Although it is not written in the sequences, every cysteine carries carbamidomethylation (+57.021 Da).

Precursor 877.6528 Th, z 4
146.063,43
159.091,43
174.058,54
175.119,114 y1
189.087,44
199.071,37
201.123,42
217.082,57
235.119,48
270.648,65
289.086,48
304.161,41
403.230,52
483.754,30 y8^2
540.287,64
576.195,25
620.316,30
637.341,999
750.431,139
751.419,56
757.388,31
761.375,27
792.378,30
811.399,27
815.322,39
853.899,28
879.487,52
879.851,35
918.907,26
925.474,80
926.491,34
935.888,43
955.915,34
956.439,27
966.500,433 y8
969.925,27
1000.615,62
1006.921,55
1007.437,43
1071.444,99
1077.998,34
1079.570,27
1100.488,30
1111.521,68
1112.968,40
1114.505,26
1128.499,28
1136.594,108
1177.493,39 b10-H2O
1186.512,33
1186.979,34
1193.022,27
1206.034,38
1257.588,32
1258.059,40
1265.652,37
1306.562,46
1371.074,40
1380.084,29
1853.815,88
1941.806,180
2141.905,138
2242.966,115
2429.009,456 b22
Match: CGTMLCPDFLGRSSSDTSTPEELKGYDTNLR
Confidence: possible
Observed mass: 3506.582 Da

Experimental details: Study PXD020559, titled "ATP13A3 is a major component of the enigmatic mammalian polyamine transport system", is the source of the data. Species sampled: Cricetulus griseus. Sample details: strain: CHO cells; material: cells; extract: membrane fraction. Enzyme: trypsin. Spectra from Q Exactive HF. The software merged each recognised isotope cluster into one peak at charge 1.